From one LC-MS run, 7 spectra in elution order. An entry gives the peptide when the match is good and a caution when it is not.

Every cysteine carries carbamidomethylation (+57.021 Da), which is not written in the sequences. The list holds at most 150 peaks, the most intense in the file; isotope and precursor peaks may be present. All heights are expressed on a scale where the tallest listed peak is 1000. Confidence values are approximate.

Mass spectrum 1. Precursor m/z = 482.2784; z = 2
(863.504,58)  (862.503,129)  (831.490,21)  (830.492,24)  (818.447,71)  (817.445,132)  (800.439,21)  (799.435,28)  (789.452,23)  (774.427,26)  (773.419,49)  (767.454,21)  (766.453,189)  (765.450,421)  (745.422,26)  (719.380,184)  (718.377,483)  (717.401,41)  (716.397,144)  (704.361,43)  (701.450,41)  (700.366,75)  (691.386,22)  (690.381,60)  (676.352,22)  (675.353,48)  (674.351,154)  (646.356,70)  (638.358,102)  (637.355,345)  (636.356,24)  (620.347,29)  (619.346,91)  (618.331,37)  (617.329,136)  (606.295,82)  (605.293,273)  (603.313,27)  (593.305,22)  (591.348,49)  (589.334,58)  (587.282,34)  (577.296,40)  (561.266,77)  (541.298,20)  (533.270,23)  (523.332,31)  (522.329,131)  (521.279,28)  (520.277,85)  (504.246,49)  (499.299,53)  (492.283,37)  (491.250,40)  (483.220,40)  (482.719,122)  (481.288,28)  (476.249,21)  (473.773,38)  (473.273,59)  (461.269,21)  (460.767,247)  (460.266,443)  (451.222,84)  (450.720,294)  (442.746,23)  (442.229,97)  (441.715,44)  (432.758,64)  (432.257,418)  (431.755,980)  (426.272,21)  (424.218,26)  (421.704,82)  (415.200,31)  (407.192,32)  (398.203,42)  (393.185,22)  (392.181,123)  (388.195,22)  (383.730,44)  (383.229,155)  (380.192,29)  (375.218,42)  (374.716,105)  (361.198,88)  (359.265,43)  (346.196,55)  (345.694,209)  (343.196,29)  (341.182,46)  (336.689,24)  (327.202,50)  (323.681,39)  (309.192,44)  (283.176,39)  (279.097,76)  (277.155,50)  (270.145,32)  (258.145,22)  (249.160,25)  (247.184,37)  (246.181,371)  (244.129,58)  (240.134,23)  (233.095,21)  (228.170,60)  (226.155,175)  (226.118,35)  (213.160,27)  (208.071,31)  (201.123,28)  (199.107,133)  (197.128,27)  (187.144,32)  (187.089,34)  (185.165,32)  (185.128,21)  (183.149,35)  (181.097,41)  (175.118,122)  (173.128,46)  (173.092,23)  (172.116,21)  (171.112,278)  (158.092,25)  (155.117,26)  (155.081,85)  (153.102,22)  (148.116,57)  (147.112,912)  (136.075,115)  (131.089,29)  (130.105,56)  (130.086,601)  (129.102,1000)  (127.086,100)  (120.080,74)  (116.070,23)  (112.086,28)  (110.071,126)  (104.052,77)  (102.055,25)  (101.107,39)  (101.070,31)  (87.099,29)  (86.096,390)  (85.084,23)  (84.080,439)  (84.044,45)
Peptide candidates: {"TPKDYIVK": "99%"}
Monoisotopic mass: 962.5437 Da
Cleavage: one end was not made by the enzyme
Stretches of unproven order: none
Fragment ions: {"129.102": "y1-H2O", "431.755": "y7++", "147.112": "y1", "130.086": "y1-NH3", "718.377": "b6", "84.080": "imm K-NH3", "765.450": "y6", "432.257": "y7++ M+1", "86.096": "imm L/I", "246.181": "y2", "637.355": "y5", "171.112": "a2", "605.293": "b5", "766.453": "y6 M+1", "719.380": "b6 M+1", "226.155": "internal PK", "383.229": "y6++", "716.397": "internal PKDYIV", "617.329": "internal PKDYI", "199.107": "b2", "817.445": "b7", "522.329": "y4", "862.503": "y7", "392.181": "internal DYI", "136.075": "imm Y", "374.716": "y6-NH3++", "638.358": "y5 M+1", "442.229": "b4", "619.346": "y5-H2O", "520.277": "internal KDYI", "606.295": "b5 M+1", "279.097": "internal DY", "700.366": "b6-H2O", "818.447": "b7 M+1", "432.758": "y7++ M+2", "690.381": "a6", "228.170": "y2-H2O", "473.273": "prec-H2O++", "863.504": "y7 M+1", "244.129": "internal KD", "148.116": "y1 M+1", "130.105": "y1-H2O M+1", "277.155": "internal YI", "327.202": "b3", "504.246": "internal PKDY", "341.182": "internal PKD", "383.730": "y6++ M+1", "309.192": "b3-H2O", "359.265": "y3", "375.218": "y6-NH3++ M+1", "181.097": "b2-H2O", "717.401": "internal PKDYIV M+1", "491.250": "internal DYIV", "577.296": "a5", "101.107": "imm K", "473.773": "prec-H2O++ M+1", "247.184": "y2 M+1", "618.331": "internal PKDYI M+1", "587.282": "b5-H2O", "407.192": "internal KDY", "185.165": "internal IV-CO", "523.332": "y4 M+1", "87.099": "imm L/I M+1", "131.089": "y1-NH3 M+1", "620.347": "y5-H2O M+1", "799.435": "b7-H2O", "521.279": "internal KDYI M+1", "213.160": "internal IV", "424.218": "b4-H2O", "249.160": "internal YI-CO", "789.452": "a7", "85.084": "imm K-NH3 M+1", "393.185": "internal DYI M+1", "691.386": "a6 M+1", "767.454": "y6 M+2", "172.116": "a2 M+1", "800.439": "b7-H2O M+1"}

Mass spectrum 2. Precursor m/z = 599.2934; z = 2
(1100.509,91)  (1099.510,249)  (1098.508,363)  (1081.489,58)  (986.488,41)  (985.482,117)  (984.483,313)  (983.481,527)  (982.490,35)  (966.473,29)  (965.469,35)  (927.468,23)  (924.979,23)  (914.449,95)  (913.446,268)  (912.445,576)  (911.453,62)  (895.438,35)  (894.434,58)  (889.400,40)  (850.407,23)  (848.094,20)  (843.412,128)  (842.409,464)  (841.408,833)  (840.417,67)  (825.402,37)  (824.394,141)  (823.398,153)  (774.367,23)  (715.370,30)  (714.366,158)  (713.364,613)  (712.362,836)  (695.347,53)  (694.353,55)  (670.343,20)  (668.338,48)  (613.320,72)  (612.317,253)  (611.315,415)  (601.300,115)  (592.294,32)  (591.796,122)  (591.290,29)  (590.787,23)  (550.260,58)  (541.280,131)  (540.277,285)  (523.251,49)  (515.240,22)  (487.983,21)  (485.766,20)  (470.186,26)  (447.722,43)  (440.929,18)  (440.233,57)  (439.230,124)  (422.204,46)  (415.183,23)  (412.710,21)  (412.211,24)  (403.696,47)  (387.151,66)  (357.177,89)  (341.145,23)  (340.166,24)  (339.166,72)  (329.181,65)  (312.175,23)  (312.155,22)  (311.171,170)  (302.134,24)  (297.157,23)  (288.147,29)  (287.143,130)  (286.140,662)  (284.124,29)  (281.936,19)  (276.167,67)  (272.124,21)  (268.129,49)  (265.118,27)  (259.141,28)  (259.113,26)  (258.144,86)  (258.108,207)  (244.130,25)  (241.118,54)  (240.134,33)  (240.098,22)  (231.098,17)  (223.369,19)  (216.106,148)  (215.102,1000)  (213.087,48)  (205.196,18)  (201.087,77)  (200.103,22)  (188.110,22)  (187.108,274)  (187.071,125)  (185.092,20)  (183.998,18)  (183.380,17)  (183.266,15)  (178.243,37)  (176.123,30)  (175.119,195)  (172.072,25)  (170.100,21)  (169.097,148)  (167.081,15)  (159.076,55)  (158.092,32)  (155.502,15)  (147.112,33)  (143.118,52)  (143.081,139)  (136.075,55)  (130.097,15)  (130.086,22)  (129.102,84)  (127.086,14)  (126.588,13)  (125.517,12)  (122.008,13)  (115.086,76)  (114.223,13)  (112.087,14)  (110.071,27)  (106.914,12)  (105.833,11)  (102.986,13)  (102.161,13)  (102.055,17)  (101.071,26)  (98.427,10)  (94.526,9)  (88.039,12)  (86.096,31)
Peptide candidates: {"VDAAQ(deam)TATYTR": "99%"}
Monoisotopic mass: 1196.5673 Da
Stretches of unproven order: none
Fragment ions: {"215.102": "b2", "712.362": "y6", "841.408": "y7", "286.140": "b3", "713.364": "y6 M+1", "912.445": "y8", "983.481": "y9", "842.409": "y7 M+1", "611.315": "y5", "1098.508": "y10", "984.483": "y9 M+1", "540.277": "y4", "187.108": "a2", "913.446": "y8 M+1", "612.317": "y5 M+1", "1099.510": "y10 M+1", "258.108": "internal DAA", "175.119": "y1", "714.366": "y6 M+2", "823.398": "y7-H2O", "216.106": "b2 M+1", "824.394": "y7-H2O M+1", "143.081": "internal AA", "541.280": "y4 M+1", "287.143": "b3 M+1", "843.412": "y7 M+2", "187.071": "internal DA", "439.230": "y3", "985.482": "y9 M+2", "914.449": "y8 M+2", "1100.509": "y10 M+2", "357.177": "b4", "258.144": "a3", "201.087": "internal AQ(deam)", "115.086": "internal AA-CO", "613.320": "y5 M+2", "339.166": "b4-H2O", "276.167": "y2", "387.151": "internal DAAQ(deam)", "329.181": "a4", "894.434": "y8-H2O", "1081.489": "y10-NH3", "440.233": "y3 M+1", "136.075": "imm Y", "694.353": "y6-H2O", "159.076": "internal DA-CO", "523.251": "y4-NH3", "268.129": "b3-H2O", "213.087": "internal Q(deam)T-H2O", "422.204": "y3-NH3", "447.722": "y8-H2O++", "986.488": "y9 M+3", "825.402": "y7-H2O M+2", "895.438": "y8-H2O M+1", "965.469": "y9-H2O", "158.092": "y1-NH3", "715.370": "y6 M+3", "176.123": "y1 M+1", "966.473": "y9-H2O M+1", "284.124": "internal AQ(deam)T-H2O", "288.147": "b3 M+2", "259.141": "y2-NH3", "265.118": "internal TY", "259.113": "internal DAA M+1", "302.134": "internal AQ(deam)T", "340.166": "b4-H2O M+1", "297.157": "y5-H2O++", "188.110": "a2 M+1", "272.124": "internal AAQ(deam)", "231.098": "internal Q(deam)T", "112.087": "imm R-NH3", "88.039": "imm D"}

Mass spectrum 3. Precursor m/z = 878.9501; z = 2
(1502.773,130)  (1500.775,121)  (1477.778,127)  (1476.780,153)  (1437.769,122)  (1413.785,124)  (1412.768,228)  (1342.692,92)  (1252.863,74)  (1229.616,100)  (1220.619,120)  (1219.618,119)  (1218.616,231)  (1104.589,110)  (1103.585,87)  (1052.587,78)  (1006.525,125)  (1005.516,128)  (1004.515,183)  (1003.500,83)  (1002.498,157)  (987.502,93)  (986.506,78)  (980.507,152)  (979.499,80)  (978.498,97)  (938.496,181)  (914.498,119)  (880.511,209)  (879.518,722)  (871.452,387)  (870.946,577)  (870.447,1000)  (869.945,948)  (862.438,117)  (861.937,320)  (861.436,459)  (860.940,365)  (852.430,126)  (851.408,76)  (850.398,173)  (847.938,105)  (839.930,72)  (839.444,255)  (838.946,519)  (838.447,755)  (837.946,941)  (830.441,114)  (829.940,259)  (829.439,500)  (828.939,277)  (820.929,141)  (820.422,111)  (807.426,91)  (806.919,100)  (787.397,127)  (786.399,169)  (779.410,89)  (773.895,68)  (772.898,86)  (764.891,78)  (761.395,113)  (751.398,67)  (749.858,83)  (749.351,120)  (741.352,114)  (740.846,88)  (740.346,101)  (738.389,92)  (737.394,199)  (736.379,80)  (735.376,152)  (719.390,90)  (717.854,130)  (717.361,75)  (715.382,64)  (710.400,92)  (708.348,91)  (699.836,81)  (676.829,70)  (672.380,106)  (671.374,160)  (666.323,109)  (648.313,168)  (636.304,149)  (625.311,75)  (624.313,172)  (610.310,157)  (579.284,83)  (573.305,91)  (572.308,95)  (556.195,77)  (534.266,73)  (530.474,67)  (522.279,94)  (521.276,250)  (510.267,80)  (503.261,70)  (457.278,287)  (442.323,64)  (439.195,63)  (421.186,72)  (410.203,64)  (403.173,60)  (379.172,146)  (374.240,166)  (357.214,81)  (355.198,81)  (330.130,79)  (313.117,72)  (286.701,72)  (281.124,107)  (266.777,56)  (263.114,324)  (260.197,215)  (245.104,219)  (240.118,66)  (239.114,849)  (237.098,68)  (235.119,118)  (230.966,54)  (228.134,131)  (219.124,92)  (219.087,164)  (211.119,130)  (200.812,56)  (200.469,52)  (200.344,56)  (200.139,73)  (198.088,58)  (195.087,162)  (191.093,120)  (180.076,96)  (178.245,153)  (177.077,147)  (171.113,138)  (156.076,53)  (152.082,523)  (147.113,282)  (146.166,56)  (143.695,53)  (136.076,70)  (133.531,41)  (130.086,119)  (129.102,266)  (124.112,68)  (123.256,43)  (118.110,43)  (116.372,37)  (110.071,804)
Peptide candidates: {"(ac)-HTGTLNIKDVDM(ox)NIK": "85%"}
Monoisotopic mass: 1755.8825 Da
Stretches of unproven order: G3-T4, L5-N6
Fragment ions: {"870.447": "prec-H2O++ M+1", "869.945": "prec-H2O++", "110.071": "imm H", "870.946": "prec-H2O++ M+2", "152.082": "a1", "871.452": "prec-H2O++ M+3", "263.114": "b2-H2O", "457.278": "y4-CH4SO", "147.113": "y1", "129.102": "y1-H2O", "521.276": "y4", "1218.616": "b11-H2O", "1412.768": "y13-CH4SO", "260.197": "y2", "1004.515": "b9-H2O", "850.398": "y7", "786.399": "y7-CH4SO", "648.313": "b6-H2O", "374.240": "y3", "671.374": "y6-CH4SO", "610.310": "b11-NH3++", "1476.780": "y13", "735.376": "y6", "636.304": "y5", "1005.516": "b9-H2O M+1", "787.397": "y7-CH4SO M+1", "1477.778": "y13 M+1", "1006.525": "b9-H2O M+2", "1220.619": "b11-H2O M+2", "749.351": "b13++", "1219.618": "b11-H2O M+1", "914.498": "y8-CH4SO", "130.086": "y1-NH3", "741.352": "b13-H2O++ M+2", "761.395": "b7-H2O", "1104.589": "b10-NH3", "666.323": "b6", "281.124": "b2", "672.380": "y6-CH4SO M+1", "740.346": "b13-H2O++", "978.498": "y8", "180.076": "b1", "572.308": "y5-CH4SO", "522.279": "y4 M+1", "779.410": "b7", "740.846": "b13-H2O++ M+1", "1103.585": "b10-H2O", "749.858": "b13++ M+1", "357.214": "y3-NH3", "979.499": "y8 M+1", "736.379": "y6 M+1", "330.130": "internal DVD", "851.408": "y7 M+1", "717.361": "y6-H2O", "534.266": "b5-H2O", "421.186": "b4-H2O", "503.261": "b9-NH3++", "439.195": "b4"}

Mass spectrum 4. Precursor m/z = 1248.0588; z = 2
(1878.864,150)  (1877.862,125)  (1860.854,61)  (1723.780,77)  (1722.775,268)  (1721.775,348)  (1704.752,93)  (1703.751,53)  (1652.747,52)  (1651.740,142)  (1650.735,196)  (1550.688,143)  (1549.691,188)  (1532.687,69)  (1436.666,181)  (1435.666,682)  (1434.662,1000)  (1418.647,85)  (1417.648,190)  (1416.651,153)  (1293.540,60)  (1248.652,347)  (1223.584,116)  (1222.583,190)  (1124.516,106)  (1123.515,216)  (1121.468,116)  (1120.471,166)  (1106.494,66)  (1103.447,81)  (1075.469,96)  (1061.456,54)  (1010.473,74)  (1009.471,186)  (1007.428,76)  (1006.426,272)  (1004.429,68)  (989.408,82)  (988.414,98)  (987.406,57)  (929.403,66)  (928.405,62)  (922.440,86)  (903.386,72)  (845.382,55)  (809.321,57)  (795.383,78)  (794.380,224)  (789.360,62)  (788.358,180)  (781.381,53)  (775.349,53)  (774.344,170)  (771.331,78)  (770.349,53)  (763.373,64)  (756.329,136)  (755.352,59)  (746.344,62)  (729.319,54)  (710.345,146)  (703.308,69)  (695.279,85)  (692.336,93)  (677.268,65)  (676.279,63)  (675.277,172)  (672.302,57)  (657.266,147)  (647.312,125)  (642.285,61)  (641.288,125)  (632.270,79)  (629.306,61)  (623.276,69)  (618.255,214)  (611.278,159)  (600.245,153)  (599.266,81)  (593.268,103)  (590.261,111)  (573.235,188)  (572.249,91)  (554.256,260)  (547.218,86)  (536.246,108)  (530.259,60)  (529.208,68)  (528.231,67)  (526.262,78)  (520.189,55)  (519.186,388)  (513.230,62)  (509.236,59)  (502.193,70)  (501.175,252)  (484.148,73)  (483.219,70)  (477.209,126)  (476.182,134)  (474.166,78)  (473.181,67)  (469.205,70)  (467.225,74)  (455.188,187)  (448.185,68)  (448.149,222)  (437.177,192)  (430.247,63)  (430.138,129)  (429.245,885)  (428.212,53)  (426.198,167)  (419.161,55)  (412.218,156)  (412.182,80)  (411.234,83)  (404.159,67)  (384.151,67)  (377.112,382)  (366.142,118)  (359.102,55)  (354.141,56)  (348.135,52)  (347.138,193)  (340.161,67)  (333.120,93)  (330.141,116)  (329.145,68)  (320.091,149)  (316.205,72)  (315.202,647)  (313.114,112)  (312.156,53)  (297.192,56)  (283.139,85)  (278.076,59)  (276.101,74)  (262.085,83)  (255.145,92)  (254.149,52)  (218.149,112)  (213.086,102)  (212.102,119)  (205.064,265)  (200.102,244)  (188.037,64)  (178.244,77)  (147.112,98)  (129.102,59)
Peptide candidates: {"AAGM(ox)GDVGVATDPDVNSQFW(diox)NPAK": "90%"}
Monoisotopic mass: 2494.1071 Da
Stretches of unproven order: A1-G3, P13-D14
Fragment ions: {"1434.662": "y12", "429.245": "y4", "1435.666": "y12 M+1", "315.202": "y3", "519.186": "b6", "377.112": "internal GM(ox)GD", "1721.775": "y15", "1722.775": "y15 M+1", "205.064": "internal GM(ox)", "554.256": "b7-CH4SO", "501.175": "b6-H2O", "200.102": "b3", "794.380": "y6", "1123.515": "y9", "618.255": "b7", "1650.735": "y14", "347.138": "b4", "1222.583": "y10", "1417.648": "y12-NH3", "1549.691": "y13", "455.188": "b6-CH4SO", "1009.471": "y8", "1436.666": "y12 M+2", "675.277": "b8", "774.344": "b9", "426.198": "internal PDVN", "611.278": "b8-CH4SO", "412.218": "y4-NH3", "1416.651": "y12-H2O", "600.245": "b7-H2O", "1878.864": "y17 M+1", "320.091": "internal M(ox)GD", "657.266": "b8-H2O", "710.345": "b9-CH4SO", "1550.688": "y13 M+1", "1651.740": "y14 M+1", "756.329": "b9-H2O", "477.209": "internal NSQF", "641.288": "internal PDVNSQ", "1877.862": "y17", "647.312": "y5", "212.102": "internal NP", "366.142": "internal FW(diox)", "1223.584": "y10 M+1", "330.141": "internal NSQ", "218.149": "y2", "590.261": "a7", "1124.516": "y9 M+1", "213.086": "internal DP", "147.112": "y1", "333.120": "internal W(diox)N", "1704.752": "y15-NH3", "922.440": "y7", "1418.647": "y12-NH3 M+1", "283.139": "b4-CH4SO", "262.085": "internal GM(ox)G", "411.234": "y4-H2O", "795.383": "y6 M+1", "1723.780": "y15 M+2", "276.101": "internal AGM(ox)", "1010.473": "y8 M+1", "316.205": "y3 M+1", "329.145": "internal DVN", "404.159": "b5", "340.161": "b5-CH4SO", "1106.494": "y9-NH3", "676.279": "b8 M+1", "430.247": "y4 M+1", "513.230": "internal PDVNS", "746.344": "a9", "642.285": "internal PDVNSQ M+1", "129.102": "y1-H2O", "297.192": "y3-H2O", "520.189": "b6 M+1", "419.161": "internal M(ox)GDV", "845.382": "b10", "1061.456": "b12", "312.156": "internal PDV", "1703.751": "y15-H2O", "781.381": "b10-CH4SO", "775.349": "b9 M+1", "1652.747": "y14 M+2"}

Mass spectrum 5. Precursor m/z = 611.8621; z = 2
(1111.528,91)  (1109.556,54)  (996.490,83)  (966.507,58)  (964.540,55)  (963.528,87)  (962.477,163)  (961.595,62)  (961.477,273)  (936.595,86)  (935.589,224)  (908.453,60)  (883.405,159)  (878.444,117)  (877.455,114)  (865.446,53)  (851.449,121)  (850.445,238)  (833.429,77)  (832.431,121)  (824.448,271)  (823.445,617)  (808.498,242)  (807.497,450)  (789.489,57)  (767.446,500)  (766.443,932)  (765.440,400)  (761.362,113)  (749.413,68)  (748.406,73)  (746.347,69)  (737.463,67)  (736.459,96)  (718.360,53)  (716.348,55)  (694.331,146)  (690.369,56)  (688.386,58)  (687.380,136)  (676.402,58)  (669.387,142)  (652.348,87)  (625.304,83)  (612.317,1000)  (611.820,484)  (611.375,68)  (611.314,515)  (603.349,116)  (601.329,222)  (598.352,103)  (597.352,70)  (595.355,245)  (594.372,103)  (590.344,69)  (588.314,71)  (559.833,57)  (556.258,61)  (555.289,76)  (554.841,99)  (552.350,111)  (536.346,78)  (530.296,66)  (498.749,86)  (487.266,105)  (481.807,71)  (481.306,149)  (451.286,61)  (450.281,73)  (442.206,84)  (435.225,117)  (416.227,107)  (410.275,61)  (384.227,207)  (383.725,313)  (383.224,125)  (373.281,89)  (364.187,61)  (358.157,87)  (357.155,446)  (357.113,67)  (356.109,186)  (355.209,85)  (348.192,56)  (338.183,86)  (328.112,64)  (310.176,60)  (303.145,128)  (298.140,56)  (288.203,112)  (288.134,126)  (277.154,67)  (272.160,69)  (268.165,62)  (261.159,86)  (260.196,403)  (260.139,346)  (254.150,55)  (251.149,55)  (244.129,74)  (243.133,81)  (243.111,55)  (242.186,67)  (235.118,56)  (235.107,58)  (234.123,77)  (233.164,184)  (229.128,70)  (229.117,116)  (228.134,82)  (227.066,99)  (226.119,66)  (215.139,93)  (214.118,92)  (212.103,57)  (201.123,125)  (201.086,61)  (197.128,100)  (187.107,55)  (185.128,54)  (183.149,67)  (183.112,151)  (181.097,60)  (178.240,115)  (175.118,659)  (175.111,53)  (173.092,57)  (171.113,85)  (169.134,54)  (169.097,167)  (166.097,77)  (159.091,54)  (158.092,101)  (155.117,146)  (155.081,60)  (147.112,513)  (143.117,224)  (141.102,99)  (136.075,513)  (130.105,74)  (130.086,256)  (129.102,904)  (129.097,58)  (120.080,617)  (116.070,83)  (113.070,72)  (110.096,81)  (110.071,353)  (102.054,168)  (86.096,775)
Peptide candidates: {"(+26)-NFKATVYILK": "75%"}
Fragment ions: {"129.102": "y1-H2O", "86.096": "imm L/I", "120.080": "imm F", "136.075": "imm Y", "147.112": "y1", "807.497": "y7", "260.196": "y2", "260.139": "a2", "130.086": "y1-NH3", "808.498": "y7 M+1", "850.445": "b7", "935.589": "y8", "687.380": "b6", "288.134": "b2", "851.449": "b7 M+1", "832.431": "b7-H2O", "435.225": "internal ATVY", "603.349": "prec-NH3++", "416.227": "b3", "487.266": "b4", "736.459": "y6", "373.281": "y3", "963.528": "b8", "936.595": "y8 M+1", "536.346": "y4", "833.429": "b7-H2O M+1", "130.105": "y1-H2O M+1", "113.070": "a1", "588.314": "b5", "272.160": "internal ATV", "242.186": "y2-H2O", "737.463": "y6 M+1", "530.296": "b9-NH3++", "364.187": "internal TVY", "688.386": "b6 M+1", "789.489": "y7-H2O", "964.540": "b8 M+1", "254.150": "internal ATV-H2O"}

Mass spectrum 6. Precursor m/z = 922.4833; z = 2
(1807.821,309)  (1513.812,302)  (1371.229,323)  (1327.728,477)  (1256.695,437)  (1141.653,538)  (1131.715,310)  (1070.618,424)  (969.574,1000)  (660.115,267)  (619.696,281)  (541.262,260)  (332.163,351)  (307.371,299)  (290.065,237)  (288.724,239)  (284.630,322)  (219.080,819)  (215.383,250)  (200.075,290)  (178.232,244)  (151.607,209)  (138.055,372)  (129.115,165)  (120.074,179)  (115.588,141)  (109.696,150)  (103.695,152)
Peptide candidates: {"AM(ox)IANADATPLTLLNE(me)R": "35%"}
Fragment ions: {"969.574": "y8", "219.080": "b2", "1141.653": "y10", "1327.728": "y12", "1256.695": "y11", "1070.618": "y9", "332.163": "b3", "129.115": "imm R"}

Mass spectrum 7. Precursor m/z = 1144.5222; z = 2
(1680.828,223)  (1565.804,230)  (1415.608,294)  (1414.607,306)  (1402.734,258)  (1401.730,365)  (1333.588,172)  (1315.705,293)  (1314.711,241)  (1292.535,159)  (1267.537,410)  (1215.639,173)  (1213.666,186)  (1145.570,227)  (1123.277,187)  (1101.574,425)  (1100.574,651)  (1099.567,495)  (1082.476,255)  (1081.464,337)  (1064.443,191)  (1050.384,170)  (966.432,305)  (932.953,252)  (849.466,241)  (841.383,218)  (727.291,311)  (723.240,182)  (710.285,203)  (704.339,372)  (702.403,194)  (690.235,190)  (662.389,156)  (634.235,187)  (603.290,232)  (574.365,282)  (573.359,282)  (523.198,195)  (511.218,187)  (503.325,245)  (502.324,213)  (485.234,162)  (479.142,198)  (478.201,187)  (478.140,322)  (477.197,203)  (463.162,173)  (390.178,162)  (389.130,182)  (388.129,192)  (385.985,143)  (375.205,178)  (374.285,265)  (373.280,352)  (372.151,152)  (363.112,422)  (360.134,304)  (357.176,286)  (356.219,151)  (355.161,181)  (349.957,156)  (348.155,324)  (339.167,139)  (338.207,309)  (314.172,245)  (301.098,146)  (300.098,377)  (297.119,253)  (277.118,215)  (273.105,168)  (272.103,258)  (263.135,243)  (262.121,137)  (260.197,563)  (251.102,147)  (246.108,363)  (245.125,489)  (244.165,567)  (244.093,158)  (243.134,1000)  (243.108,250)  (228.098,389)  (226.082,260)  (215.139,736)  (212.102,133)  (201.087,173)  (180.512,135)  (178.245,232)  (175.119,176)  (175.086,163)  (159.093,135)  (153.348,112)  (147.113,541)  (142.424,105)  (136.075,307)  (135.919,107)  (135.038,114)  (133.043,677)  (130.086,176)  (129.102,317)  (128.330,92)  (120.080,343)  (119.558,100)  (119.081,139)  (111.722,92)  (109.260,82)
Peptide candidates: not identified

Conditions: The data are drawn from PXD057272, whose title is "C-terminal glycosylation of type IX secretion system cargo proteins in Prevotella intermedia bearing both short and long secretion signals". Organism of origin: Prevotella intermedia ATCC 25611 = DSM 20706. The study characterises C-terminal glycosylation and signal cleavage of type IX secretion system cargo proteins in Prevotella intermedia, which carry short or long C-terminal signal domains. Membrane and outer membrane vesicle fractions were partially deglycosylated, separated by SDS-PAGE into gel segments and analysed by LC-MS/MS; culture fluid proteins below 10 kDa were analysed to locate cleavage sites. Conditions of this sample: strain: ATCC 25611; medium: brain-heart infusion and tryptic soy broth with hemin, vitamin K and cysteine; time: 24 h growth. The sample was digested using trypsin. The measurements were made on Orbitrap Fusion Lumos.